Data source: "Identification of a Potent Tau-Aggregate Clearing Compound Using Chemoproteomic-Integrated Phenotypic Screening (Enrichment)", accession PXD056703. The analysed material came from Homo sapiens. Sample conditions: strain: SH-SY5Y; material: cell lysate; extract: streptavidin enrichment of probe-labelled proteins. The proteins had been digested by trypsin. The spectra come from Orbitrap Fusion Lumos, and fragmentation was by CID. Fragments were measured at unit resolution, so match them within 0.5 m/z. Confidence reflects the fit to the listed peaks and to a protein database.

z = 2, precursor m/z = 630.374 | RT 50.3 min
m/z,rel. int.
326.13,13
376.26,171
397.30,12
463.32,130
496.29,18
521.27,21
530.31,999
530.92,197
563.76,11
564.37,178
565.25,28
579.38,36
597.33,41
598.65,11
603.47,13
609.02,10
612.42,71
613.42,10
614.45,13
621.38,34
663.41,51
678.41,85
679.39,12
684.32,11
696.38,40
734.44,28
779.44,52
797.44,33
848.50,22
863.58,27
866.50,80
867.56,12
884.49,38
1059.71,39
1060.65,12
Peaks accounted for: 376.26 (y1), 463.32 (y2), 564.37 (y3), 663.41 (y4), 734.44 (y5), 863.58 (y6), 1059.71 (y8), 530.31 (y8^2), 597.33 (b6), 696.38 (b7), 797.44 (b8), 884.49 (b9), 521.27 (y8-18^2), 579.38 (b6-18), 678.41 (b7-18), 779.44 (b8-18), 866.50 (b9-18), 621.38 (parent-18^2), 565.25 (y3 13C), 867.56 (b9-18 13C), 1060.65 (y8 13C)
Top candidate: TVPVEAVTSK[TMT6plex]
ID confidence: confident, 99%
Next best: none close
Molecular formula: C53[13C]4H99N12[15N]O18
Explained intensity: 83%
Cleavages seen: 7 of 9
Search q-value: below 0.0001
Neutral mass: 1258.733 Da
Stretches of unproven order: T1-V2, P3-V4